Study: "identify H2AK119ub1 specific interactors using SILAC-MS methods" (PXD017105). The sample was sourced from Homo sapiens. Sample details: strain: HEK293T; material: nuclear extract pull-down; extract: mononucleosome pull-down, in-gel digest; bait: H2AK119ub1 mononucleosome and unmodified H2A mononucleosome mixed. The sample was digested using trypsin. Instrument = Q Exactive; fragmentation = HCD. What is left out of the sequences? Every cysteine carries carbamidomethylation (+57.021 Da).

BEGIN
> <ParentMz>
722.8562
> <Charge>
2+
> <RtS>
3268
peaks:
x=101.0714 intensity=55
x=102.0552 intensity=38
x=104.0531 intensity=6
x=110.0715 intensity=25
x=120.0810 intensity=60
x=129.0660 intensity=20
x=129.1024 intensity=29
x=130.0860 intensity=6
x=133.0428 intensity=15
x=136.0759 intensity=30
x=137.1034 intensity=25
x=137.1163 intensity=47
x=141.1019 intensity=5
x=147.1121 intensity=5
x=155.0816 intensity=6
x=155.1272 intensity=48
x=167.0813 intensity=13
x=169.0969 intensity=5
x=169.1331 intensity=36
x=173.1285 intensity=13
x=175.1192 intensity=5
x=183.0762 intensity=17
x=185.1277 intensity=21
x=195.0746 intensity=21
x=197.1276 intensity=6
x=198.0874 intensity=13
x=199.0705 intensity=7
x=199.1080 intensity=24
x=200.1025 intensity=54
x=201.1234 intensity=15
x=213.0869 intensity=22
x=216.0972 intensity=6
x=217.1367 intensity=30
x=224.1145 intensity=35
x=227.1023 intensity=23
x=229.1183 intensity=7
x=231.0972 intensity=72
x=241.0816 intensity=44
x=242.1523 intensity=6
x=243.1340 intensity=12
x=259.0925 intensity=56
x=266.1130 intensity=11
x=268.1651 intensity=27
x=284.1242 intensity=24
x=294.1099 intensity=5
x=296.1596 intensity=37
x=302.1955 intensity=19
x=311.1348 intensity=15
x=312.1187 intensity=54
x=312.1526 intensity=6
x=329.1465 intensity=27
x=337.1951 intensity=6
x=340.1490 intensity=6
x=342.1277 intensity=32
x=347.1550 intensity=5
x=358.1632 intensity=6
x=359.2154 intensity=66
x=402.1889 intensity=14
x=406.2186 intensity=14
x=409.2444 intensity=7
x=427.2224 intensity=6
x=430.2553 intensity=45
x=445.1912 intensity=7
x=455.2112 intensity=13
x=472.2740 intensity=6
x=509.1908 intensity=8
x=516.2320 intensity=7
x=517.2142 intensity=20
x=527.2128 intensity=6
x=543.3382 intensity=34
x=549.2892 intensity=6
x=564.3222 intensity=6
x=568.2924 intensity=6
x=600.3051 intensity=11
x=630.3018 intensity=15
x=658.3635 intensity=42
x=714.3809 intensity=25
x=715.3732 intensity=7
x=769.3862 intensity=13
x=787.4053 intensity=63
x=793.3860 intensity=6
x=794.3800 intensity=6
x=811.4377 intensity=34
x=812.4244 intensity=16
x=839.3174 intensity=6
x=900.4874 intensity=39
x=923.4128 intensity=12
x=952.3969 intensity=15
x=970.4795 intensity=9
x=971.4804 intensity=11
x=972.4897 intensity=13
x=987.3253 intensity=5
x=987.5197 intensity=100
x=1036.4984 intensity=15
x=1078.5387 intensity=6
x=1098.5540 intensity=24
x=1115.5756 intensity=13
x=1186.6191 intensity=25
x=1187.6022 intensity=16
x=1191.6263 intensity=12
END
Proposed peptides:
1) EEAQSLEDLAGFK(+8.01): 99%
Elemental formula: C56[13C]6H97N13[15N]2O24 | Calculated mass: 1443.6973 Da | Source protein: Proliferation marker protein Ki-67 (MKI67, P46013) | Precursor neutral mass: 1443.698 Da | Stretches of unproven order: none
Fragment annotation:
155.1272 y1
302.1955 y2
359.2154 y3
430.2553 y4
543.3382 y5
658.3635 y6
787.4053 y7
900.4874 y8
987.5197 y9
1115.5756 y10
1186.6191 y11
259.0925 b2
137.1163 y1-H2O
769.3862 y7-H2O
1098.5540 y10-NH3
549.2892 y10-H2O²⁺
241.0816 b2-H2O
312.1187 b3-H2O
527.2128 b5-H2O
102.0552 a1
231.0972 a2
129.0660 int. AG
173.1285 int. SL-CO
185.1277 int. LA
198.0874 int. QS-H2O
200.1025 int. AQ
201.1234 int. SL
216.0972 int. QS
229.1183 int. DL
243.1340 int. LE
311.1348 int. EAQ-H2O
329.1465 int. EAQ
340.1490 int. LED-H2O
358.1632 int. LED
445.1912 int. SLED
101.0714 immonium Q
120.0810 immonium F